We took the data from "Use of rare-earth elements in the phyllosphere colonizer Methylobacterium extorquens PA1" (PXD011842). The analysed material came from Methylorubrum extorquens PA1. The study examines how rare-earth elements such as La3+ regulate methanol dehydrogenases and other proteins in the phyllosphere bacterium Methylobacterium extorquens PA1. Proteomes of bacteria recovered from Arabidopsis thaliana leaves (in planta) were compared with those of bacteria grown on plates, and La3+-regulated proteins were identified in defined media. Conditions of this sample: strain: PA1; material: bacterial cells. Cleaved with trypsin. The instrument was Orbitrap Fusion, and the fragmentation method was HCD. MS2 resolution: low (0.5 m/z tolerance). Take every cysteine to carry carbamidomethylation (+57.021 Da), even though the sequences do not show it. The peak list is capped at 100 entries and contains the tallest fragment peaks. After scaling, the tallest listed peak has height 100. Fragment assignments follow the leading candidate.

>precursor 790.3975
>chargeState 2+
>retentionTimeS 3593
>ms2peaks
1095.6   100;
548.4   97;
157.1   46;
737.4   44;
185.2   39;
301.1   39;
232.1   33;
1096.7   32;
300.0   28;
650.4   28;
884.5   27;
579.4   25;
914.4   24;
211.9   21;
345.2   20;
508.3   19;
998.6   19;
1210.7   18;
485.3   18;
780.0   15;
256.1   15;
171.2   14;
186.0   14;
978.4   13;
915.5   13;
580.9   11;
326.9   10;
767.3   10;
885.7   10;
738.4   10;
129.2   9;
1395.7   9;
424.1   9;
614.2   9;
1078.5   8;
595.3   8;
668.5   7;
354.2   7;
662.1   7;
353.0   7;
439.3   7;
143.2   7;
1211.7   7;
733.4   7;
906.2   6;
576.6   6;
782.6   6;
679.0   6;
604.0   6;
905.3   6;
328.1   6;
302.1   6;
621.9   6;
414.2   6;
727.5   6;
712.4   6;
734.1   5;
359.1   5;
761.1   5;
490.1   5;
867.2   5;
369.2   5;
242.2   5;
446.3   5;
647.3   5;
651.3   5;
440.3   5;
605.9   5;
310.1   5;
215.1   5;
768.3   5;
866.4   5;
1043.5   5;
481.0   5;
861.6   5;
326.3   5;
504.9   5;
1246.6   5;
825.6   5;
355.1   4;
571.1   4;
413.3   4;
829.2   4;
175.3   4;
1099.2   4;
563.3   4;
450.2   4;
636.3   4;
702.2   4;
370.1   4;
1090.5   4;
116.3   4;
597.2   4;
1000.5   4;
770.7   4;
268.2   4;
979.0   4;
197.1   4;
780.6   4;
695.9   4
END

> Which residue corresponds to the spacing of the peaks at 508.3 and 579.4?
That is a gap of 71.1, so it matches alanine (A) (residue mass 71.0).

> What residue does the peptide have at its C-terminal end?
Residue: arginine (R).

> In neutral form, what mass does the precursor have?
The value is 1578.780 Da, the product of (m/z − 1.00728) and 2.

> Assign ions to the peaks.
175.3: y1 +R; 232.1: y2 +G; 345.2: y3 +I; 508.3: y4 +Y; 579.4: y5 +A; 650.4: y6 +A; 737.4: y7 +S; 369.2: y7++; 884.5: y8 +F; 998.6: y9 +N; 1095.6: y10 +P; 548.4: y10++; 1210.7: y11 +D; 605.9: y11++; 1395.7: y13 +AN; 185.2: b2 +AI; 256.1: b3 +A; 485.3: b5 +ND; 215.1: y2-NH3; 866.4: y8-H2O; 1078.5: y10-NH3; 157.1: a2; 651.3: y6 M+1; 738.4: y7 M+1; 885.7: y8 M+1; 1096.7: y10 M+1; 1211.7: y11 M+1

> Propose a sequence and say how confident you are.
AIANDPNFSAAYIGR
Conf.: very strong